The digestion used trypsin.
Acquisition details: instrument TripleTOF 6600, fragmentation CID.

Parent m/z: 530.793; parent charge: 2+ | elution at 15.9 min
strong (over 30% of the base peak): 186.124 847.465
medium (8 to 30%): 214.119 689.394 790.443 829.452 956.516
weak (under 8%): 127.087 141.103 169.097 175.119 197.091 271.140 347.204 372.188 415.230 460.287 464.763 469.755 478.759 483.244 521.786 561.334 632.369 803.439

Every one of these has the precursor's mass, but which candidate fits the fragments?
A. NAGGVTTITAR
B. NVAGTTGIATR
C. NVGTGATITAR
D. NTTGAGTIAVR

Best fit: C
For the b and y ions, the match counts are 4 for A, 5 for B, 11 for C and 1 for D.

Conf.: 99%
Ions assigned: y1 at 175.119, a2 at 186.124, b2-NH3 at 197.091, b2 at 214.119, b3 at 271.140, y3 at 347.204, b4 at 372.188, y9-H2O++ at 415.230, y4 at 460.287, y10-H2O++ at 464.763, precursor-H2O++ at 521.786, y5 at 561.334, y6 at 632.369, y7 at 689.394, y8 at 790.443, y9-H2O at 829.452, y9 at 847.465